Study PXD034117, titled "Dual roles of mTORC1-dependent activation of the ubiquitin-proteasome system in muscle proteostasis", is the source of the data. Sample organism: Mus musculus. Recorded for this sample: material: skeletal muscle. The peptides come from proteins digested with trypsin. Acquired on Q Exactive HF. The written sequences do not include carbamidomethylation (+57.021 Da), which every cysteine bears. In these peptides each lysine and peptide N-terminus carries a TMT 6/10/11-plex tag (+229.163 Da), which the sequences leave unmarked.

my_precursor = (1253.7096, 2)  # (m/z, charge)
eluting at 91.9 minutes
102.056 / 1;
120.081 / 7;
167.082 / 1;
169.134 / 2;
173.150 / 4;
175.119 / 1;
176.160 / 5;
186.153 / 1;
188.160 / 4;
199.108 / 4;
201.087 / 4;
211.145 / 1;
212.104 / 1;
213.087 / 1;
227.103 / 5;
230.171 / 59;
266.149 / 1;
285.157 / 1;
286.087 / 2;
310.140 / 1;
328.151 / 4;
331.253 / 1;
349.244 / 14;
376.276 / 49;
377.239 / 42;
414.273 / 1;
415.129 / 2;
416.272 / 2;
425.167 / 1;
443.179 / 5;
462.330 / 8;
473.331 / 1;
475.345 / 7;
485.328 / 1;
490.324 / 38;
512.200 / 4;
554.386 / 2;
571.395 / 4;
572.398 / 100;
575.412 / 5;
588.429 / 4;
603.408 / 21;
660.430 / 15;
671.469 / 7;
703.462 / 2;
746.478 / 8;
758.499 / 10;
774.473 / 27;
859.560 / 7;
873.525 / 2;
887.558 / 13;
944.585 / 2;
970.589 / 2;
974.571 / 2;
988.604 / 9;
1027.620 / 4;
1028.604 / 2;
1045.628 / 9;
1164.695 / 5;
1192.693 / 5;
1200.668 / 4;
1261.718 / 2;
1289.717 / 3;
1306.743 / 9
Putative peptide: FLLGNLTGFNPETDSVPVK (99%)
Calculated mass: 2505.3885 Da
Precursor error: +6.5 ppm
Matched intensity: 90%
Backbone bonds with an ion: 17 of 18
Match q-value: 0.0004
Protein: Isoleucine--tRNA ligase, mitochondrial (Iars2, Q8BIJ6)
Organism: Mus musculus
Annotation: 102.056 is immonium E; 120.081 is immonium F; 199.108 is int(PE-CO); 212.104 is int(NP); 227.103 is int(PE); 230.171 is cleaved tag; 285.157 is int(LGN); 310.140 is int(PET-H2O); 328.151 is int(PET); 349.244 is a1; 376.276 is y1; 377.239 is b1; 443.179 is int(PETD); 462.330 is a2; 475.345 is y2; 490.324 is b2; 554.386 is y3-H2O; 572.398 is y3; 575.412 is a3; 603.408 is b3; 660.430 is b4; 671.469 is y4; 746.478 is a5; 758.499 is y5; 774.473 is b5; 859.560 is a6; 873.525 is y6; 887.558 is b6; 970.589 is b7-H2O; 974.571 is y7; 988.604 is b7; 1027.620 is b8-H2O; 1028.604 is b8-NH3; 1045.628 is b8; 1164.695 is a9; 1192.693 is b9; 1200.668 is y9; 1289.717 is b10-NH3; 1306.743 is b10